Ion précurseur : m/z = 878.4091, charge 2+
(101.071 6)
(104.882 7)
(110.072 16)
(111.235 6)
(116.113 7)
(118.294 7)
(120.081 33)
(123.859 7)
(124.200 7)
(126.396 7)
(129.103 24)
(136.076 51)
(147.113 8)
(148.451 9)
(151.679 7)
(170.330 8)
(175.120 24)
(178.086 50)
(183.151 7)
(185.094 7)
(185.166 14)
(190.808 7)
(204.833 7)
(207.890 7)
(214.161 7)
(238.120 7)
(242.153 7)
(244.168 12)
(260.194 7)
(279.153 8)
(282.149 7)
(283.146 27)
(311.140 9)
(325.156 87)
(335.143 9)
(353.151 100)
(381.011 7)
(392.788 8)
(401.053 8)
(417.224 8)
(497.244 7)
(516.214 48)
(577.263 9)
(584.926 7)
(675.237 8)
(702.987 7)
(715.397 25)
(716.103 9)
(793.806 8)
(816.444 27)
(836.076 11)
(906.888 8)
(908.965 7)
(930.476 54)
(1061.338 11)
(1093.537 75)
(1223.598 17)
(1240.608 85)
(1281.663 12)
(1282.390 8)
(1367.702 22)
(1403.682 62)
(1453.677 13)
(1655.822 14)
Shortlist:
- [+42.0106]-YFYFYNTGLQNQR | 99%
Molecular formula: C83H110N20O23
Calculated monoisotopic mass: 1754.8053 Da
Matched intensity: 68%
Species: Homo sapiens
Measured neutral mass: 1754.804 Da
Assignments: y(1) at 175.120, y(3) at 417.224, y(6) at 715.397, y(7) at 816.444, y(8) at 930.476, y(9) at 1093.537, y(10) at 1240.608, y(11) at 1403.682, b(2) at 353.151, b(3) at 516.214, b(11) at 1453.677, y(10)-NH3 at 1223.598, b(2)-H2O at 335.143, a(1) at 178.086, a(2) at 325.156, internal LQ at 242.153, internal FY-CO at 283.146, internal FY at 311.140, immonium Q at 101.071, immonium F at 120.081, immonium Y at 136.076

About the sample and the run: Species sampled: Homo sapiens. The peptides come from proteins digested with trypsin. Fragmentation: HCD.